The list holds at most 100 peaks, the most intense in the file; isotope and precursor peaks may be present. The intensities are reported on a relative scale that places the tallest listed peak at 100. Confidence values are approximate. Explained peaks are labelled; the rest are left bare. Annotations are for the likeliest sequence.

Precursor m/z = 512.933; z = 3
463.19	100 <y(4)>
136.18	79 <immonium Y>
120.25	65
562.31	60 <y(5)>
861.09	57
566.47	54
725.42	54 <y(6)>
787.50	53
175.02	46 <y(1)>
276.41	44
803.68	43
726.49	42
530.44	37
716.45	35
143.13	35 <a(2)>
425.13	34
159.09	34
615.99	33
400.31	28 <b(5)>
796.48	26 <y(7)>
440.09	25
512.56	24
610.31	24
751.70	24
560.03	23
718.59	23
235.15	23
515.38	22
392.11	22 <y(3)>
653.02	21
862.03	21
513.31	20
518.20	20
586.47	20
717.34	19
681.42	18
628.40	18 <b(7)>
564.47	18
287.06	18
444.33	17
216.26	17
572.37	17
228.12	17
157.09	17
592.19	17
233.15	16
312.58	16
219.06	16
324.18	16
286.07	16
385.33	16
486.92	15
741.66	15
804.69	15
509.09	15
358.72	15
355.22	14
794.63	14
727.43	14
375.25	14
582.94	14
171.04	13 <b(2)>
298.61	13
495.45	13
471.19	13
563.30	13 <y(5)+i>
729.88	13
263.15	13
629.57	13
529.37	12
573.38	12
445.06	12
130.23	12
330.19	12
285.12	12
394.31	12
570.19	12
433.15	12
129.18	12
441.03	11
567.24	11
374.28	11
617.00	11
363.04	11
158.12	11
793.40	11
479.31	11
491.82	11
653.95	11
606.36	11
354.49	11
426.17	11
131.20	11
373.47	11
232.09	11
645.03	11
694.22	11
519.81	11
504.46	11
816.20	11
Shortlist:
#1 LGSAALDLAYVAC[Carbamidomethyl]GR (99%)
Modified residues: carbamidomethylation on C13 | Monoisotopic mass: 1535.7766 Da | Matched intensity: 23% | Residues the ladder does not order: L1-G2, S3-A5, L6-D7, C13-G14

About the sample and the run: The sample derives from Methylorubrum extorquens PA1. The study examines how rare-earth elements such as La3+ regulate methanol dehydrogenases and other proteins in the phyllosphere bacterium Methylobacterium extorquens PA1. Proteomes of bacteria recovered from Arabidopsis thaliana leaves (in planta) were compared with those of bacteria grown on plates, and La3+-regulated proteins were identified in defined media. Cells lysed in 8 M urea by sonication, reduced with TCEP, alkylated with iodoacetamide, trypsin-digested, C18-desalted; nanoLC on a 50 cm EASY-Spray C18 column, Orbitrap Fusion DDA top-speed with HCD and ion-trap MS2. The protease here was trypsin. Spectra were acquired by HCD fragmentation; the instrument was Orbitrap Fusion. Fragments were measured at unit resolution, so match them within 0.5 m/z.